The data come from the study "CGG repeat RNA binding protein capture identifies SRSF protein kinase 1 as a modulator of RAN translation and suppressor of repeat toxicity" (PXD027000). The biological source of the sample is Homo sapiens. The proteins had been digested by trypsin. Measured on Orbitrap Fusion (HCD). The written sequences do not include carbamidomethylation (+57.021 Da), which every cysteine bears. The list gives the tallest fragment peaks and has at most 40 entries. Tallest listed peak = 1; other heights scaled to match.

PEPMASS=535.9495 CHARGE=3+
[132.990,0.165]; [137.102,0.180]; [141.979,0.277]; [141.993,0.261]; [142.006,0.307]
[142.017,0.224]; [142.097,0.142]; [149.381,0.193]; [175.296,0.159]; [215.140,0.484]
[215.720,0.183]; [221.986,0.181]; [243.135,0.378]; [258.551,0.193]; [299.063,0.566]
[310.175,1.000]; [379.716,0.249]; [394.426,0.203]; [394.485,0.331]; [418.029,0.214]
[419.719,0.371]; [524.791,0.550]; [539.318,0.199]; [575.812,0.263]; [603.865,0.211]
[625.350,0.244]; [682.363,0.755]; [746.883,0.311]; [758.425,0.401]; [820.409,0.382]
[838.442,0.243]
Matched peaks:
y(4): 539.318
y(7): 838.442
y(7)²⁺: 419.719
y(9)²⁺: 524.791
y(12)²⁺: 682.363
y(13)²⁺: 746.883
b(2): 243.135
y(7)-H2O: 820.409
a(2): 215.140
Top hit: IEDVTPIPSDSTR(+10.01)R(+10.01)
ID confidence: 0.80
Neutral mass: 1604.827 Da